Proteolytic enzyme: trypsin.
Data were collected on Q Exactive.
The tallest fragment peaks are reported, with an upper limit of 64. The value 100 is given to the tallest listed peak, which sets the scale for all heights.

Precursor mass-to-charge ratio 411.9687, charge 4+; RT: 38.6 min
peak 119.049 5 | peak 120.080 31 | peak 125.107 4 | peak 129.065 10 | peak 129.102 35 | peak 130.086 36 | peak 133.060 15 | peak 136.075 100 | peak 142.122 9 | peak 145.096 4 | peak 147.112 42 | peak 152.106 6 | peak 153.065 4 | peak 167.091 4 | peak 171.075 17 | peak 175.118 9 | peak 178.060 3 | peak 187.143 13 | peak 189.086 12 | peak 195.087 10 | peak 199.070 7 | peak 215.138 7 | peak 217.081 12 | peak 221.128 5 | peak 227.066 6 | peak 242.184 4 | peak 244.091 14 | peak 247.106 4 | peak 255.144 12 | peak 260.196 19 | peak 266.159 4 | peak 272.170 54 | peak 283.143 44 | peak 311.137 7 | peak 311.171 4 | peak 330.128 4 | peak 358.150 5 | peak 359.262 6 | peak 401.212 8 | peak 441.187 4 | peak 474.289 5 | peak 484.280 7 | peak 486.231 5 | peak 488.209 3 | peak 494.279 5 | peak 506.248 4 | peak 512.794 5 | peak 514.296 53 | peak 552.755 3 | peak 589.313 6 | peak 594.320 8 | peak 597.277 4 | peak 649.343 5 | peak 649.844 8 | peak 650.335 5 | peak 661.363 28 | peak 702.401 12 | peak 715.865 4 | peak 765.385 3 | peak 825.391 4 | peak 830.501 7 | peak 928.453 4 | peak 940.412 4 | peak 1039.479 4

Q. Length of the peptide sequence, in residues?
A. 14 residues in total.

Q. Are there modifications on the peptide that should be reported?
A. Nope.

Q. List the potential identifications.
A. LTDQYGHKIDDVIK (prob. 0.99)

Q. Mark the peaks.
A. 147.112 y1, 260.196 y2, 359.262 y3, 474.289 y4, 589.313 y5, 702.401 y6, 830.501 y7, 484.280 y8 2+, 512.794 y9 2+, 594.320 y10 2+, 715.865 y12 2+, 215.138 b2, 129.102 y1-H2O, 130.086 y1-NH3, 242.184 y2-H2O, 649.343 y11-H2O 2+, 649.844 y11-NH3 2+, 187.143 a2, 330.128 internal DDV, 358.150 internal YGH, 136.075 immonium Y

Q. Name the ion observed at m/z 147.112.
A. Assignment for m/z 147.112: y1, i.e. the last residue (K), charge 1+.

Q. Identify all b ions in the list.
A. b2.

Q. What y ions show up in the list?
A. y1, y2, y3, y4, y5, y6, y7, y8, y9, y10 and y12.